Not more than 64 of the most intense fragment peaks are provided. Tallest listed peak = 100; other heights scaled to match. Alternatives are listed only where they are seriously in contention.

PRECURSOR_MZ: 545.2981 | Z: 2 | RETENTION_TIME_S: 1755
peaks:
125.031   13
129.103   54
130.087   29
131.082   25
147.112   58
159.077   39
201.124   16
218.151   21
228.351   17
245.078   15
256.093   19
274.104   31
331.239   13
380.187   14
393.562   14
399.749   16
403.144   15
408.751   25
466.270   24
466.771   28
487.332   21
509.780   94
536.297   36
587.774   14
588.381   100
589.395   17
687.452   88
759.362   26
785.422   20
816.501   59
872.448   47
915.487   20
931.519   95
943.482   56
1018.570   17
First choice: ASDEVTRLAK - 0.99
PTMs: none
Elemental formula: C45H80N14O17
Calculated mass: 1088.5826 Da
Mass error: -0.9 ppm
Share of listed intensity explained: 92%
Bond coverage: 9 of 9
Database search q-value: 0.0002
Protein: Vinculin (Vcl, Q64727)
Residues: 957-966
Taxon: Mus musculus
Measured neutral mass: 1088.582 Da
Order not shown by the fragments: none
Interpreted peaks:
129.103  y1-H2O
130.087  y1-NH3
131.082  a2
147.112  y1
159.077  b2
201.124  y2-NH3
218.151  y2
245.078  int. DE
256.093  b3-H2O
274.104  b3
331.239  y3
380.187  b7 2+
399.749  y7-H2O 2+
403.144  b4
408.751  y7 2+
466.270  y8 2+
466.771  y8 2+ isotope
487.332  y4
509.780  y9 2+
536.297  precursor-H2O 2+
588.381  y5
687.452  y6
759.362  b7
816.501  y7
872.448  b8
915.487  a9
931.519  y8
943.482  b9
1018.570  y9

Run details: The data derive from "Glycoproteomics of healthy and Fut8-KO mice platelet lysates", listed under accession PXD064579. Derived from Mus musculus. Platelet lysate proteins reduced, alkylated, trypsin digested, desalted on R3-C18 SPE, glycopeptides enriched by ZIC-HILIC-C8 SPE; nanoLC C18 75 min gradient, Orbitrap Exploris 480 positive mode DDA top10 HCD. The sample: material: platelet lysate; extract: HILIC glycopeptide enrichment of tryptic peptides. Proteins were proteolysed with trypsin. Data were collected with HCD fragmentation on Orbitrap Exploris 480.